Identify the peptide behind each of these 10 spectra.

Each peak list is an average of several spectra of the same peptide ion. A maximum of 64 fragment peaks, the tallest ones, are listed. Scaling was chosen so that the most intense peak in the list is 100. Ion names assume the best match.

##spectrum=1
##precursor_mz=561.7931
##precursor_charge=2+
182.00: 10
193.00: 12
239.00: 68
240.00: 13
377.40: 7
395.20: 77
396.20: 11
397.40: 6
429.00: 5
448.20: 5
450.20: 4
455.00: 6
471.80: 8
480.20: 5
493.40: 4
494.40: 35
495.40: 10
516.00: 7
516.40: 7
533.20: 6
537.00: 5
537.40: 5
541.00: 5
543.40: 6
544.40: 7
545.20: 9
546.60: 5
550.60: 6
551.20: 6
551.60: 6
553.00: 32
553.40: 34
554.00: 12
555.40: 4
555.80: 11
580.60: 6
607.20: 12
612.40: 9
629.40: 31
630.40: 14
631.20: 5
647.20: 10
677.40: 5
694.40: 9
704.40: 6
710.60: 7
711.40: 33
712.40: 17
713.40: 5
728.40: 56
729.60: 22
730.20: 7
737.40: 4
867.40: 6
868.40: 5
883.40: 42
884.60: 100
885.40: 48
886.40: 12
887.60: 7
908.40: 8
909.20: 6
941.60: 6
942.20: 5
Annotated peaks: y1 182.00, y2 239.00, y4 395.20, y5 494.40, y6 607.20, y7 694.40, b5 516.40, b6 629.40, b7 728.40, b9 884.60, b10 941.60, b6-NH3 612.40, b7-NH3 711.40, b9-NH3 867.40, p-H2O++ 553.00, y4 13C 396.20, y5 13C 495.40, b6 13C 630.40, b7-NH3 13C 712.40, b7 13C 729.60, b9 13C 885.40
Sequence: VNNTSLVGVGY
Conf.: 0.99
Calculated mass: 1121.5717 Da; Bond coverage: 6 of 10

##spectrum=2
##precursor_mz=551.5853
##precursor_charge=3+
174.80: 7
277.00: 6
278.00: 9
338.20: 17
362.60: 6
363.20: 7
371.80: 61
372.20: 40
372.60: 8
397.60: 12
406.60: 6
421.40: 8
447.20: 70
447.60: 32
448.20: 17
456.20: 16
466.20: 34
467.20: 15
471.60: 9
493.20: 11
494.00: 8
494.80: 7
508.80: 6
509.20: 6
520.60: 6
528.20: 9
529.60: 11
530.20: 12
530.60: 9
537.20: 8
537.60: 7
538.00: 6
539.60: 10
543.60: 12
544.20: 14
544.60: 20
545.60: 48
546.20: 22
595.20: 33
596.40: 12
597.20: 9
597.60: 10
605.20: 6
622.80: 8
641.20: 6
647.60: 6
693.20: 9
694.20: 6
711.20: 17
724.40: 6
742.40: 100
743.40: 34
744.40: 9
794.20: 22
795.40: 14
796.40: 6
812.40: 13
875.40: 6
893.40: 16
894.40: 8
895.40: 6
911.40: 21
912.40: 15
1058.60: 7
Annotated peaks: y2 338.20, y3 466.20, y4 595.20, y5 742.40, y5++ 371.80, y6++ 421.40, y7++ 471.60, b6 812.40, b6++ 406.60, b7 911.40, b7++ 456.20, b8 1058.60, b8++ 529.60, y5-H2O 724.40, b5-H2O 693.20, b7-H2O 893.40, b7-H2O++ 447.20, b5 or y10++ 711.20, p-H2O+++ 545.60, y3 13C 467.20, y5 13C 743.40, b7-H2O 13C 894.40, b7 13C 912.40
Sequence: TMEWYTVFEQYR
Conf.: 0.99
Calculated mass: 1651.7341 Da; Bond coverage: 6 of 11

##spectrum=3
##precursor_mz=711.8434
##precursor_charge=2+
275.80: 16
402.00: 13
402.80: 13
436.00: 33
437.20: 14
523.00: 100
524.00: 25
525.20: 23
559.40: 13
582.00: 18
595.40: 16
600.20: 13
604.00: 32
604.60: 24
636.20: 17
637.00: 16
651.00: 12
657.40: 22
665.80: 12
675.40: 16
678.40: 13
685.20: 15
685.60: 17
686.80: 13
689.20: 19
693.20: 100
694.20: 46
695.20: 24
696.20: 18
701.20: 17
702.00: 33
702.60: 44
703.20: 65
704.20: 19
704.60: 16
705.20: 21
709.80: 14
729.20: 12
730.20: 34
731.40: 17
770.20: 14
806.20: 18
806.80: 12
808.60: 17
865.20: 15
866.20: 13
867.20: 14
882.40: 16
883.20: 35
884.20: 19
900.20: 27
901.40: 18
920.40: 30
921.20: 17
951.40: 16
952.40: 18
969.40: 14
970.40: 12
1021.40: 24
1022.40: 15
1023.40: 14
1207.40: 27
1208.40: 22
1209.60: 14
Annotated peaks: y3 436.00, y4 523.00, y5 636.20, y6 693.20, y7 806.20, y8 920.40, y9 1021.40, y10 1207.40, y10++ 604.00, b3 402.00, b6 730.20, b7-NH3 770.20, b9-H2O 969.40, p-H2O++ 702.60, y4 13C 524.00, y6 13C 694.20, y9 13C 1022.40, y10 13C 1208.40
Sequence: SQWTNLGLSC(cam)TR
Conf.: 0.99
Calculated mass: 1421.6721 Da; Bond coverage: 8 of 11

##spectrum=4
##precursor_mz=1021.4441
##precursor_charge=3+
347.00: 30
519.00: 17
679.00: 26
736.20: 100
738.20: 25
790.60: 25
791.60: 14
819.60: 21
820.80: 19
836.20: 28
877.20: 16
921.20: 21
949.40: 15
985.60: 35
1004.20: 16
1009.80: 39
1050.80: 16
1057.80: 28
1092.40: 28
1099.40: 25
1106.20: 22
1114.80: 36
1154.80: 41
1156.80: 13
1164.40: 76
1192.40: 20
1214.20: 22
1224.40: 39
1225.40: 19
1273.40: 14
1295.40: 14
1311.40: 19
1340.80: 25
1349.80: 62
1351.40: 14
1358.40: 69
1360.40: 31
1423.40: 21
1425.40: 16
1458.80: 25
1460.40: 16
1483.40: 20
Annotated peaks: y3 347.00, y15++ 790.60, y16++ 819.60, y17++ 877.20, y19++ 985.60, y21++ 1099.40, y24++ 1295.40, b9 1092.40, b12 1425.40, b19++ 1057.80, b20++ 1114.80, b22++ 1192.40, b25++ 1358.40, b26++ 1423.40, b27++ 1458.80, y14-H2O++ 738.20, b25-H2O++ 1349.80, y7 or b6 736.20, b21-H2O++ or y22-H2O++ 1154.80, y22++ or b21++ 1164.40
Sequence: (ac)-SWASYVENLMSDGSC(cam)QDAAIVGC(cam)TAEAK
Conf.: 0.90
Calculated mass: 3061.3103 Da; Bond coverage: 12 of 27

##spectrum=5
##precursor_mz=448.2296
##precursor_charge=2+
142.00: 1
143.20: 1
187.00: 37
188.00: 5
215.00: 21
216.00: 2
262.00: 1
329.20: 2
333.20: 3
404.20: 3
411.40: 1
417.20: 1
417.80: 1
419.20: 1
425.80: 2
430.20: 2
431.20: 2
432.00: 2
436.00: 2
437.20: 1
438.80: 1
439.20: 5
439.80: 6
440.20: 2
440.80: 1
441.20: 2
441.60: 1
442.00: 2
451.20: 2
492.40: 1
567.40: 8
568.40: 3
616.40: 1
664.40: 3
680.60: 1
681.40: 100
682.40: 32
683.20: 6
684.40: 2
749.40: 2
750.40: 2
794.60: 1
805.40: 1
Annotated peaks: y3 333.20, y4 404.20, y5 567.40, y6 681.40, b2 215.00, b3 329.20, b7 749.40, y6-NH3 664.40, a2 187.00, p-H2O++ 439.20, y5 13C 568.40, y6 13C 682.40
Sequence: TINYAADK
Conf.: 0.99
Calculated mass: 894.4447 Da; Bond coverage: 5 of 7

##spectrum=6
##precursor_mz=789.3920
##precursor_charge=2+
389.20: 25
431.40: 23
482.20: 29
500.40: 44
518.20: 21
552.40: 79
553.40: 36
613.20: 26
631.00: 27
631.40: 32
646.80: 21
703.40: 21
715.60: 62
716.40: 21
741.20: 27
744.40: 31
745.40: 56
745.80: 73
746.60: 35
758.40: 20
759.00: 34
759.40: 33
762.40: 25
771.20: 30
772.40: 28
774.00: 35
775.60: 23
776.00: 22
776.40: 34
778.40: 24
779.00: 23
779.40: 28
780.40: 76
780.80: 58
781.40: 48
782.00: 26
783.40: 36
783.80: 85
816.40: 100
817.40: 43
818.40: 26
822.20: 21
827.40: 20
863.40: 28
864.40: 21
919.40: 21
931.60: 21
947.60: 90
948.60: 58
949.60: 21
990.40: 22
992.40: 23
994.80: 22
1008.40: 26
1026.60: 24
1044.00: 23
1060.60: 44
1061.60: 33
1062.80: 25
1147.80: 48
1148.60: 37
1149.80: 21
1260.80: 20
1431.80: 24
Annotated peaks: y3 389.20, y4 552.40, y5 715.60, y6 816.40, y7 947.60, y8 1060.60, y9 1147.80, y10 1260.80, y10++ 631.00, b4 431.40, b5 518.20, b6 631.40, b7 762.40, b8 863.40, b9 1026.60, b12 1431.80, b5-H2O 500.40, b7-H2O 744.40, p-H2O++ 780.40, y4 13C 553.40, y5 13C 716.40, y6 13C 817.40, y7 13C 948.60, y8 13C 1061.60
Sequence: TTDLSLMTYYLEK
Conf.: 0.99
Calculated mass: 1576.7695 Da; Bond coverage: 9 of 12

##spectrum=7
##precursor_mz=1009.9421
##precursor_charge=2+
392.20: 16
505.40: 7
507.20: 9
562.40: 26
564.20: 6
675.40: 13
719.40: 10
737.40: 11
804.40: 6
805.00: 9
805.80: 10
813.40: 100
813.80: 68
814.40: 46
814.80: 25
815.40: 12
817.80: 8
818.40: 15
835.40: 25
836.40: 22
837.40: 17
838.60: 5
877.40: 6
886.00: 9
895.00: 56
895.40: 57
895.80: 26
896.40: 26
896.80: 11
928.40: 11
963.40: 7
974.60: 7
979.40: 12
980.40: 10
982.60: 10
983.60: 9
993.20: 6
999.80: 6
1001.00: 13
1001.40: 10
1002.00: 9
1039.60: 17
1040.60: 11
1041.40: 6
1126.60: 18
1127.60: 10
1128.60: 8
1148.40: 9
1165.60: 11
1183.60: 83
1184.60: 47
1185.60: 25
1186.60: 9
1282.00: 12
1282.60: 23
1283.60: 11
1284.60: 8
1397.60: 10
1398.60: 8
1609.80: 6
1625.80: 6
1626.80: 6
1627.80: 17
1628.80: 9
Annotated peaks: y3 392.20, y4 505.40, y5 562.40, y6 675.40, y7 835.40, y8 982.60, y9 1039.60, y10 1126.60, y11 1183.60, y12 1282.60, y13 1397.60, y15 1625.80, y15++ 813.40, y16++ 895.00, b6 737.40, b7 836.40, b15 1627.80, y11-H2O 1165.60, y15-H2O++ 804.40, b6-H2O 719.40, b9-NH3 963.40, b15-H2O 1609.80, b7-H2O or y7-NH3 818.40, p-H2O++ 1001.00, y9 13C 1040.60, y10 13C 1127.60, y12 13C 1283.60, y13 13C 1398.60, y15 13C 1626.80, b15 13C 1628.80
Sequence: TEYPMDVGSGFC(cam)LGIC(cam)GR
Conf.: 0.99
Calculated mass: 2017.8696 Da; Bond coverage: 13 of 17

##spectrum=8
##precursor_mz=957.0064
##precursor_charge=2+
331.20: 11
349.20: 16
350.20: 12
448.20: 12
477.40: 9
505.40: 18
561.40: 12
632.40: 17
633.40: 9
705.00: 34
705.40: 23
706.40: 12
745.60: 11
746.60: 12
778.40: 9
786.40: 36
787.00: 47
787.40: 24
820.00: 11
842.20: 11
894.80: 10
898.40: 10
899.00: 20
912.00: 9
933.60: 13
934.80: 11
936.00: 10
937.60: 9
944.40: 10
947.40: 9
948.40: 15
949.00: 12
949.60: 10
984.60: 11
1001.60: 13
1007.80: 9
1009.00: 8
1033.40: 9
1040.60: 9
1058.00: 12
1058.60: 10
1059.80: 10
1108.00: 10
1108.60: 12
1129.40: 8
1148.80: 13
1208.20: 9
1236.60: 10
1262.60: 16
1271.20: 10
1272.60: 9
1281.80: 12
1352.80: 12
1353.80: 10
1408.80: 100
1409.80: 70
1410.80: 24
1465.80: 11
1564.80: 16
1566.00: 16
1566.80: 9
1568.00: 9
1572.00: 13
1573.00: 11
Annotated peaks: y3 349.20, y4 448.20, y5 561.40, y6 632.40, y7 745.60, y9 1001.60, y10 1148.80, y12 1408.80, y12++ 705.00, y13 1572.00, y13++ 786.40, b4 505.40, b8 1040.60, b10 1281.80, b11 1352.80, b12 1465.80, b13 1564.80, y3-H2O 331.20, y9-NH3 984.60, a4 477.40, y6 13C 633.40, b11 13C 1353.80, y12 13C 1409.80, b13 13C 1566.00, y13 13C 1573.00
Sequence: VLEYPYFQQIALVSDK
Conf.: 0.99
Calculated mass: 1911.9982 Da; Bond coverage: 10 of 15

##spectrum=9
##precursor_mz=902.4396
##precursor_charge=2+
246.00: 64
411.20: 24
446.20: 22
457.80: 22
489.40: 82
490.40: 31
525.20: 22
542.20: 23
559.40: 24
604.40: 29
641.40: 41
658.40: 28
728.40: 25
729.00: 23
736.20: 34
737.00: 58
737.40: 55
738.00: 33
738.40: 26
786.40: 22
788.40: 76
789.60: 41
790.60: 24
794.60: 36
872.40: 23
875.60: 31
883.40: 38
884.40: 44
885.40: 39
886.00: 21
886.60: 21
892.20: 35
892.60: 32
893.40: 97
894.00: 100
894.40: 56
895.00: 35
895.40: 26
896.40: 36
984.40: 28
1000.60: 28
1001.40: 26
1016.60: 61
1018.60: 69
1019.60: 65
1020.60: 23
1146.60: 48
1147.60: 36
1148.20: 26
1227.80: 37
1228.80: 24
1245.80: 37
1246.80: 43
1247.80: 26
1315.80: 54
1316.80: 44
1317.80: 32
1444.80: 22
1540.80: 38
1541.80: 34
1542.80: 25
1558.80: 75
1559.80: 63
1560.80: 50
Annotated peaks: y4 489.40, y5 604.40, y7 788.40, y9 1018.60, y10 1146.60, y11 1245.80, y13++ 737.00, y14++ 794.60, b4 446.20, b5 559.40, b6 658.40, b7 786.40, b9 1016.60, b12 1315.80, b14 1558.80, y9-H2O 1000.60, b5-NH3 542.20, b6-NH3 641.40, b14-H2O 1540.80, p-H2O++ 893.40, y4 13C 490.40, y7 13C 789.60, y10 13C 1147.60, b12 13C 1316.80, b14-H2O 13C 1541.80, b14 13C 1559.80
Sequence: SEDNIVKDDLADKDAR
Conf.: 0.99
Calculated mass: 1802.8646 Da; Bond coverage: 10 of 15

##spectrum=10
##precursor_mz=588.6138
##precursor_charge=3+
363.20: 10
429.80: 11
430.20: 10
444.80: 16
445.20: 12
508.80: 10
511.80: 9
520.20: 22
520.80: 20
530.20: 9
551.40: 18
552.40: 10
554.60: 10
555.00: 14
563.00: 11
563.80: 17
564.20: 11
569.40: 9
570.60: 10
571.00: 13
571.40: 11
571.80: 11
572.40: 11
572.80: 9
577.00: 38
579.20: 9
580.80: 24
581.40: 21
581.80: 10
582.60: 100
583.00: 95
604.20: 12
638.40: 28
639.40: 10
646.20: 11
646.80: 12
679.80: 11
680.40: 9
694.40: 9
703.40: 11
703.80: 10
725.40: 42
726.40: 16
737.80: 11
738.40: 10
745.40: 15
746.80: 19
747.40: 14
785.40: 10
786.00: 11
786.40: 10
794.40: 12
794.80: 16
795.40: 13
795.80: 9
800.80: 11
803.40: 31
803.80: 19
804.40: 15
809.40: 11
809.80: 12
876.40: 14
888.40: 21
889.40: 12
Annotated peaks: y4 551.40, y5 638.40, y6 725.40, y7 888.40, y8++ 508.80, y10++ 580.80, y12++ 703.40, y14++ 803.40, b6 604.20, b9 876.40, b10++ 520.20, b11++ 563.80, b14++ 745.40, b15++ 809.40, p-H2O+++ 582.60, y5 13C 639.40, y6 13C 726.40, y7 13C 889.40
Sequence: SALSNMGSQYSSYLQK
Conf.: 0.99
Calculated mass: 1762.8196 Da; Bond coverage: 10 of 15

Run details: Organism of origin: Danio rerio. The technique used to fragment the peptides was CID. MS2 resolution: low (0.5 m/z tolerance).